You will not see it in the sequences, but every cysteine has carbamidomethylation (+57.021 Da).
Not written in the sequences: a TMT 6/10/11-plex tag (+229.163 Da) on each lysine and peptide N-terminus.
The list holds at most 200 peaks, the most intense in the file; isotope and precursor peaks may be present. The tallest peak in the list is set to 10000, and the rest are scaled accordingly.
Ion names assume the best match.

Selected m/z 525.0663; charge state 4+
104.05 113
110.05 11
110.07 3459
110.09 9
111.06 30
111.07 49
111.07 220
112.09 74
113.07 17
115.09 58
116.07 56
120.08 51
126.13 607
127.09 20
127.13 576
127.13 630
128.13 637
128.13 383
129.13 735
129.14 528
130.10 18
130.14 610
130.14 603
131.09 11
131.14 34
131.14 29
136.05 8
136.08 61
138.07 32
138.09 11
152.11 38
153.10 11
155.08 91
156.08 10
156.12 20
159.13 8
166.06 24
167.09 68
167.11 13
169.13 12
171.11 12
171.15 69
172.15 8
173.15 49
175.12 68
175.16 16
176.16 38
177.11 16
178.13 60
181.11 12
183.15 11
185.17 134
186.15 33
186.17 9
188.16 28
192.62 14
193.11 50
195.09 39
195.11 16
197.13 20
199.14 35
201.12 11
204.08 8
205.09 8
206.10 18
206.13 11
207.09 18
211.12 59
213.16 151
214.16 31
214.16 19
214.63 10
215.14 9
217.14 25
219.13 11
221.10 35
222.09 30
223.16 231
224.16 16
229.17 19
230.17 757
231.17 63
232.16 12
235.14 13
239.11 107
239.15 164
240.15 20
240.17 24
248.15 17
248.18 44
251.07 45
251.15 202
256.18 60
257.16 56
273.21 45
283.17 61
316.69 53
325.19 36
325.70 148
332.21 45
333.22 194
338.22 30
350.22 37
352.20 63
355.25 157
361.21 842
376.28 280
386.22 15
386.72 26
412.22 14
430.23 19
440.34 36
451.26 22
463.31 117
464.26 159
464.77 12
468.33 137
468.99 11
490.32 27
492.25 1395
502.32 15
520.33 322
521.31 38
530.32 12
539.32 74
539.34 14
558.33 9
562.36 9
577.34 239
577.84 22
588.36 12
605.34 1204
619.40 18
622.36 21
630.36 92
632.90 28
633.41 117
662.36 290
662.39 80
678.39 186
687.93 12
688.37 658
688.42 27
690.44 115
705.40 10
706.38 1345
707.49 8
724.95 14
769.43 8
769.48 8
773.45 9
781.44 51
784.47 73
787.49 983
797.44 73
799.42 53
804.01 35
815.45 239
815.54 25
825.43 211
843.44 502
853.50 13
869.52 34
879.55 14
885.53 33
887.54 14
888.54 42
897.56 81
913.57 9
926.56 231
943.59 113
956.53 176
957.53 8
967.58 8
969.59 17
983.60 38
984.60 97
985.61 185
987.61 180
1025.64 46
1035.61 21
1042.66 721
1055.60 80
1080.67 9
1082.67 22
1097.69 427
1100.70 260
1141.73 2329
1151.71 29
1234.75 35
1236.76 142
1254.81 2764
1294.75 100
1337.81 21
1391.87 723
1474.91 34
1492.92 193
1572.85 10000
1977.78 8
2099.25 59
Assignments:
104.05 → M immonium
110.07 → H immonium
112.09 → R-NH3 immonium
126.13 → reporter ion
127.09 → internal-PG-CO
127.13 → reporter ion
127.13 → reporter ion
128.13 → reporter ion
128.13 → reporter ion
129.13 → reporter ion
129.14 → reporter ion
130.14 → reporter ion
130.14 → reporter ion
131.14 → reporter ion
131.14 → reporter ion
155.08 → internal-PG
171.11 → internal-GL
171.15 → internal-VV-CO
172.15 → internal-VV-CO isotope
185.17 → internal-LV-CO
186.17 → internal-LV-CO isotope
197.13 → internal-LT-H2O
199.14 → internal-VV
211.12 → internal-TH-CO
213.16 → internal-LV
214.16 → internal-LV isotope
215.14 → internal-LT
221.10 → internal-TH-H2O
223.16 → y2-H2O++
230.17 → cleaved tag
231.17 → cleaved tag isotope
232.16 → y2++
239.11 → internal-TH
251.15 → internal-HL
256.18 → internal-VR
333.22 → a1
350.22 → internal-HLV
352.20 → internal-LTH
355.25 → internal-VVR
361.21 → b1
376.28 → y1
412.22 → internal-PGLGS
463.31 → y2
464.26 → a2
468.33 → internal-LVVR
492.25 → b2
502.32 → y3-H2O
520.33 → y3
562.36 → y9-H2O++
577.34 → a3
605.34 → b3
633.41 → y4
678.39 → a4
687.93 → y11-NH3++
688.37 → b4-H2O
690.44 → y5
706.38 → b4
769.48 → y6-H2O
787.49 → y6
815.45 → a5
825.43 → b5-H2O
843.44 → b5
926.56 → y7-NH3
943.59 → y7
956.53 → b6
957.53 → b6 isotope
1025.64 → y8-NH3
1042.66 → y8
1055.60 → b7
1141.73 → y9
1254.81 → y10
1391.87 → y11
1474.91 → y12-H2O
1492.92 → y12
Best candidate: MMLTHLVVRPGLGSK
Probability: 99%
PTMs: only the fixed ones | Formula: C88[13C]8H167N23[15N]2O22S2 | Precursor error: -0.3 ppm | Intensity explained: 64% | Bonds covered: 14 of 14 | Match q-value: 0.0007 | Observed mass: 2096.236 Da | Order not shown by the fragments: none

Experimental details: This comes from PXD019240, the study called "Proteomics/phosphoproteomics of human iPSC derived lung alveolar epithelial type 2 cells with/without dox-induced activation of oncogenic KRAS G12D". Sample source (organism): Homo sapiens. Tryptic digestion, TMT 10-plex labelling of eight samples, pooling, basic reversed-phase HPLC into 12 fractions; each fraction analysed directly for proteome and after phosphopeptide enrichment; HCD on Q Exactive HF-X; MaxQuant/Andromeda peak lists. Sample conditions: strain: iPSC line with NKX2-1 GFP and SFTPC tdTomato reporters; material: iPSC-derived alveolar epithelial type 2 cells; genotype: doxycycline-inducible KRAS G12D in AAVS1; extract: whole proteome; tmt mix: doxycycline vs vehicle. The peptides result from digestion with trypsin. Note that the instrument was Q Exactive HF-X. Multiply charged fragments may be listed at their singly charged m/z, since the data were charge-deconvoluted.